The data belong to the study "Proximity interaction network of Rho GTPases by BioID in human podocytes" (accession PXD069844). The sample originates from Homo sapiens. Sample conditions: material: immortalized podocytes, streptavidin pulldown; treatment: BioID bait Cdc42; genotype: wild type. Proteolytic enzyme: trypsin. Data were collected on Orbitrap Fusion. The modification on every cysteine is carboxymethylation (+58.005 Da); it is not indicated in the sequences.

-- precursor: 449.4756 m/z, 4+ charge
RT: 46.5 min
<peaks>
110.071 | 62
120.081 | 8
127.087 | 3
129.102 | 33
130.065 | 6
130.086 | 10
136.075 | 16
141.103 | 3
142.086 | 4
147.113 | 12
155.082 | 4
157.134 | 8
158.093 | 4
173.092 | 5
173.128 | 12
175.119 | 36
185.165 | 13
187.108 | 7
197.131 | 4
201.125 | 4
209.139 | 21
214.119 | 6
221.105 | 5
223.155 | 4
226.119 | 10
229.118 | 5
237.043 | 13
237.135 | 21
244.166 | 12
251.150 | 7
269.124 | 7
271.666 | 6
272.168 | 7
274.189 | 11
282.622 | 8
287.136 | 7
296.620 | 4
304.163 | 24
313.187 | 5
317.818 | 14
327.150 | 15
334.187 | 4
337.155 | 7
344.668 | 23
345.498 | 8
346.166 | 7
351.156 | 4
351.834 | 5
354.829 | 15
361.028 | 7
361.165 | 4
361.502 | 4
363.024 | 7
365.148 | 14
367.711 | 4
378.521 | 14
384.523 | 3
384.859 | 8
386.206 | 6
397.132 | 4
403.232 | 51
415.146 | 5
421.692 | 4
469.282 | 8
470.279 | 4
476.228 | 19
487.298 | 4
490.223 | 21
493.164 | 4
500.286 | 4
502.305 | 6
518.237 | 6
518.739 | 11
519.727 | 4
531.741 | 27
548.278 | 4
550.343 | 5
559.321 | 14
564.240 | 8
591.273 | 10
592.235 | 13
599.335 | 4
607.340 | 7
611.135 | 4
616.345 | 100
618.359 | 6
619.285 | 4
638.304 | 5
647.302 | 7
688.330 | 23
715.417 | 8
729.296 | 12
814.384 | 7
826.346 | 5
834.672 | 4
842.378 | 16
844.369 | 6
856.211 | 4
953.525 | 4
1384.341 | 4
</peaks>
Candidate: HVCGHHLHTVGGVVER - very strong, 99%
PTMs: only the fixed ones | Formula: C76H119N27O22S | Monoisotopic mass: 1793.8744 Da | Precursor error: -0.6 ppm | Share of listed intensity explained: 52% | Bond coverage: 12 of 15 | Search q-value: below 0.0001 | Source protein: RELT-like protein 1 (RELL1, Q8IUW5) | Position in protein: 174-189 | Measured neutral mass: 1793.873 Da
Peaks accounted for: y6 at 616.35 | Imm-H at 110.07 | y3 at 403.23 | y1 at 175.12 | b9-H2O++ at 531.74 | y2 at 304.16 | a2 at 209.14 | b2 at 237.14 | b8++ at 490.22 | b7 at 842.38 | b8+++ at 327.15 | y5 at 559.32 | b6++ at 365.15 | b5 at 592.24 | TV-CO internal at 173.13 | b6 at 729.30 | y7 at 715.42 | a5 at 564.24 | b12++ at 647.30 | a7 at 814.38 | HL internal at 251.15 | y2-NH3 at 287.14 | y3-NH3 at 386.21 | VGG internal at 214.12 | y4 at 502.31 | b12-H2O++ at 638.30 | VGGV internal at 313.19 | VE internal at 229.12 | b7++ at 421.69 | y1-NH3 at 158.09 | CGHH internal at 493.16 | y9 at 953.53 | TV internal at 201.13 | HL-CO internal at 223.16 | b5++ at 296.62